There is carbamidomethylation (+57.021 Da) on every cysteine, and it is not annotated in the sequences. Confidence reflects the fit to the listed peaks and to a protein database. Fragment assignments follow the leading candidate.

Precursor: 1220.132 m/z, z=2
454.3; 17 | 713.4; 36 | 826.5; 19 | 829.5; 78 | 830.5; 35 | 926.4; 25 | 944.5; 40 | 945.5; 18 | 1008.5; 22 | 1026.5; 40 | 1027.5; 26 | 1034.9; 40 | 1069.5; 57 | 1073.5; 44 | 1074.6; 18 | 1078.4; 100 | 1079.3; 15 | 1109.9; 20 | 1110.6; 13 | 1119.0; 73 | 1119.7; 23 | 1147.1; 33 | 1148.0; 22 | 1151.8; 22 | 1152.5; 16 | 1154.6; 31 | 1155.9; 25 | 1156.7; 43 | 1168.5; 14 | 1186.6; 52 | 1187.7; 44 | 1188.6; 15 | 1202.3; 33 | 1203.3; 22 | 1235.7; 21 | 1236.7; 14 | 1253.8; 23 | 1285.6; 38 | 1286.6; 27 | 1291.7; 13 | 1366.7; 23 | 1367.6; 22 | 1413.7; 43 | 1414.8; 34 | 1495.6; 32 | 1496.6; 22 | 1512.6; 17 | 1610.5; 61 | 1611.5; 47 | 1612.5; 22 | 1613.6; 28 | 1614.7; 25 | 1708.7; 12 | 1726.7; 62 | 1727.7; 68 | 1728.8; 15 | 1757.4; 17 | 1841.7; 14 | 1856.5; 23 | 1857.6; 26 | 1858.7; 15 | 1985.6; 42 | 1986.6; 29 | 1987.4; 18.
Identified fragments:
454.3: y4
829.5: y7
944.5: y8
1073.5: y9
1186.6: y10
1285.6: y11
1413.7: y12
1512.6: y13
1613.6: y14
1726.7: y15
1034.9: y18++
1078.4: y19++
1151.8: y20++
713.4: b6
826.5: b7
1026.5: b9
1154.6: b10
1253.8: b11
1366.7: b12
1495.6: b13
1610.5: b14
1147.1: b20++
926.4: y8-H2O
1008.5: b9-H2O
1235.7: b11-H2O
830.5: y7 13C
945.5: y8 13C
1027.5: b9 13C
1074.6: y9 13C
1187.7: y10 13C
1236.7: b11-H2O 13C
1286.6: y11 13C
1367.6: b12 13C
1414.8: y12 13C
1496.6: b13 13C
1611.5: b14 13C
1614.7: y14 13C
1727.7: y15 13C
Rank 1: HFSPEDLTVKVLEDFVEIHGK 0.99
Mods: none
Monoisotopic mass: 2438.2482 Da
Cleavages seen: 14 of 20
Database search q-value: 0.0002
From protein: Alpha-crystallin A chain (Cryaa, P24623)
Position in protein: 102-122
Taxon: Rattus norvegicus

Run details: Sample: Rattus norvegicus. Sample details: strain: Brown Norway; material: retina. Proteolysis was carried out with trypsin. The experiment used LTQ Orbitrap Velos as its mass spectrometer. Expect fragment mass errors of up to 0.5 m/z.